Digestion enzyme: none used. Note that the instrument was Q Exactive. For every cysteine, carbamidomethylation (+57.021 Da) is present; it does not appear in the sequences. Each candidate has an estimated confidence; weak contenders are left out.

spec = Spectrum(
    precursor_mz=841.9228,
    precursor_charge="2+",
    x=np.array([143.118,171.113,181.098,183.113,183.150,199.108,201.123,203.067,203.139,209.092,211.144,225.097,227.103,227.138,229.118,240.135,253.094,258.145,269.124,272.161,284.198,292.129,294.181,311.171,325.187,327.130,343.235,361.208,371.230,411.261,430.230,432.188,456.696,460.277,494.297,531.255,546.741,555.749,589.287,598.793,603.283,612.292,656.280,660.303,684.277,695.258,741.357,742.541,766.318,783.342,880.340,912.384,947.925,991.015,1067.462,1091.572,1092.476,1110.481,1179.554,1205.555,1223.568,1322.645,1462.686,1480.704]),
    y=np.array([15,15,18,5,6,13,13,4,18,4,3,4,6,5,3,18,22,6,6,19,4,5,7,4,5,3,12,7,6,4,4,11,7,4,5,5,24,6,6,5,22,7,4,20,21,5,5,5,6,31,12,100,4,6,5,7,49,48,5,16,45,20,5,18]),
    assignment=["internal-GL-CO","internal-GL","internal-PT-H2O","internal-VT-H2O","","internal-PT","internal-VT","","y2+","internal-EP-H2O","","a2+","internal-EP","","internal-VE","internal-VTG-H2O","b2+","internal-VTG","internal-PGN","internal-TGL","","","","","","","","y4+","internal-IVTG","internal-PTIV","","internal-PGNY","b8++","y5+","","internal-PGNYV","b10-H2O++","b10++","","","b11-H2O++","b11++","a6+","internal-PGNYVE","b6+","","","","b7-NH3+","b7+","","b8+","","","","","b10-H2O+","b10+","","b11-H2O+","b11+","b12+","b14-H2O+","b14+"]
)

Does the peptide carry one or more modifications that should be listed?
No, none to report.

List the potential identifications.
DHPGNYVEPTIVTGLA
Posterior probability: 0.99

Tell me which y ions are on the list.
y2, y4 and y5.

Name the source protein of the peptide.
Alpha-aminoadipic semialdehyde dehydrogenase (Aldh7a1, Q9DBF1, Mus musculus), residues 403 to 418.

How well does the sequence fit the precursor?
The deviation from the calculated m/z of 841.9229 is -0.1 ppm.

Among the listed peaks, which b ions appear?
b2, b6, b7, b8, b10, b11, b12 and b14.